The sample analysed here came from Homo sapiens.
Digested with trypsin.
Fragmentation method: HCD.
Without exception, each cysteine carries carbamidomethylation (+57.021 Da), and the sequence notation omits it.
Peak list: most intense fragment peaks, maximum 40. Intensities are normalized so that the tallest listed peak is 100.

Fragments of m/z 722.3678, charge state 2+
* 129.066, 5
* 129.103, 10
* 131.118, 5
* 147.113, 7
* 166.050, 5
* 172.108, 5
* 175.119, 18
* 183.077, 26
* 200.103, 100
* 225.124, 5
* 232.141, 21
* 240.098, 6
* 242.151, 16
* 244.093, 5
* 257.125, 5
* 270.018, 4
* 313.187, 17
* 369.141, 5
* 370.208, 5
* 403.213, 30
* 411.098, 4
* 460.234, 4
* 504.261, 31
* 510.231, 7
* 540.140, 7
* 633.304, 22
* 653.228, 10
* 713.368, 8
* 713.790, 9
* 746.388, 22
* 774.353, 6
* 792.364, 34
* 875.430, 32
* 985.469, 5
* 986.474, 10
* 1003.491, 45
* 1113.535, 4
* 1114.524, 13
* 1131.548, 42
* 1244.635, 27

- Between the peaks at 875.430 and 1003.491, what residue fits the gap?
  The spacing comes out at 128.061. That corresponds to glutamine (Q), residue mass 128.059.

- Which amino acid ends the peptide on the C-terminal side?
  R, that is, arginine.

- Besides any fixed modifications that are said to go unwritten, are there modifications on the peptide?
  No reportable modification.

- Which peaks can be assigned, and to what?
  {"175.119": "y1 +R", "403.213": "y3 +PM", "504.261": "y4 +T", "633.304": "y5 +E", "746.388": "y6 +L", "875.430": "y7 +E", "1003.491": "y8 +Q", "1131.548": "y9 +Q", "1244.635": "y10 +I", "200.103": "b2 +AQ", "313.187": "b3 +I", "1113.535": "y9-H2O", "1114.524": "y9-NH3", "183.077": "b2-NH3", "172.108": "a2", "713.368": "p-H2O 2+", "242.151": "int. QI", "257.125": "int. QQ", "370.208": "int. QIQ"}

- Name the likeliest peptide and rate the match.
  AQIQQELETPMR, probability 0.99

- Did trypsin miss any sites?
  No, none.

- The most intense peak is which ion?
  m/z 200.103, ion b2, the first 2 residues (AQ), charge 1+.